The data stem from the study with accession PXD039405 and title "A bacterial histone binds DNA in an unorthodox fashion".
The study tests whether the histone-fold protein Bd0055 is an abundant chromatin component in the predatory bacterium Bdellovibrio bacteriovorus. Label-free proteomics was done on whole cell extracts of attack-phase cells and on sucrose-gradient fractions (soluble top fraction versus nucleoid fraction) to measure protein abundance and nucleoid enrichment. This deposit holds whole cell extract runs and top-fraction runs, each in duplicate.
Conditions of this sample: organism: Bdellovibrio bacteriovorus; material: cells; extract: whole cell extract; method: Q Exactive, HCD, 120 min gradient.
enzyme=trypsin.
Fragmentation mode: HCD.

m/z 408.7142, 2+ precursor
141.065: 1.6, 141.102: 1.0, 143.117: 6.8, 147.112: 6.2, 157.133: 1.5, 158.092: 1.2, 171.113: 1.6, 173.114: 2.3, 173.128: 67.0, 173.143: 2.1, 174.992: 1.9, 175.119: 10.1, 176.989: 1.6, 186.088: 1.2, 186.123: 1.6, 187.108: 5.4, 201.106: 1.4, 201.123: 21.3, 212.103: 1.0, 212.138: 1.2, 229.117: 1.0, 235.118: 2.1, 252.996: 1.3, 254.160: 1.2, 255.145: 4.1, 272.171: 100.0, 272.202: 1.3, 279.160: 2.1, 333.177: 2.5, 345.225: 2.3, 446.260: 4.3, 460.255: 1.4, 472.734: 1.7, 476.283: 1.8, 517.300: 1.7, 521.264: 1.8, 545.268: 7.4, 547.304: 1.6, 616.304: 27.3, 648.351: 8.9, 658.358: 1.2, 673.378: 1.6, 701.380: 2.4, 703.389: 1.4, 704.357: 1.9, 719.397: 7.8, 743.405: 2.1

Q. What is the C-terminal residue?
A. R, that is, arginine.

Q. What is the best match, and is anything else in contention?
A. SLAGTDPR (confidence 95%)

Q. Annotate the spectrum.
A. y2 = 272.171, a2 = 173.128, y6 = 616.304, b2 = 201.123, y1 = 175.119, y5 = 545.268, y2-17 = 255.145, y2-18 = 254.160, y1-17 = 158.092